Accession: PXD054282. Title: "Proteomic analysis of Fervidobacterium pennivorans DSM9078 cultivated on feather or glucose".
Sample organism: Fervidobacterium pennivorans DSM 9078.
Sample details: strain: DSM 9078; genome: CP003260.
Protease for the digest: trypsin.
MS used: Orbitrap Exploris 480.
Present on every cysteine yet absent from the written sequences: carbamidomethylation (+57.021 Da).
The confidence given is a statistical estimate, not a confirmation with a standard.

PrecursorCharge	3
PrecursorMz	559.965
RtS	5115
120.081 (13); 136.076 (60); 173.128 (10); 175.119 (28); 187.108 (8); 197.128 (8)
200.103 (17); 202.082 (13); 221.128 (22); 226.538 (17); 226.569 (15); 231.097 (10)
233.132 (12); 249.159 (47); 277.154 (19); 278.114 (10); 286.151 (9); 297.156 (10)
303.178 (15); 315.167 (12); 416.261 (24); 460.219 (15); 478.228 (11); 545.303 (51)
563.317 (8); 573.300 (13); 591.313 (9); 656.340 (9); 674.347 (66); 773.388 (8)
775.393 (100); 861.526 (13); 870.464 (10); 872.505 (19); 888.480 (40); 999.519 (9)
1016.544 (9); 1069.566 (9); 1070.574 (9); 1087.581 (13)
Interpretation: LYNSIAQLTEELQR (near certain, 99%)
PTMs: none
Elemental formula: C73H120N20O25
Calculated mass: 1676.8733 Da
Matched intensity: 83%
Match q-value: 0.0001
Protein: Uncharacterized protein (Ferpe_1377, H9UD60)
Order not shown by the fragments: L1-Y2, N3-S4
Ion assignments: 775.393: y6 | 674.347: y5 | 136.076: immonium Y | 545.303: y4 | 249.159: a2 | 888.480: y7 | 175.119: y1 | 416.261: y3 | 277.154: b2 | 200.103: internal-AQ | 460.219: b4-H2O | 303.178: y2 | 1087.581: y9 | 202.082: internal-NS | 573.300: b5-H2O | 315.167: internal-NSI | 478.228: b4 | 278.114: internal-YN | 231.097: internal-TE | 870.464: y7-H2O | 297.156: internal-NSI-H2O | 1016.544: y8 | 591.313: b5 | 999.519: y8-NH3 | 1070.574: y9-H2O iso1 | 656.340: y5-H2O | 1069.566: y9-H2O | 286.151: y2-NH3 | 773.388: b7-NH3 | 563.317: a5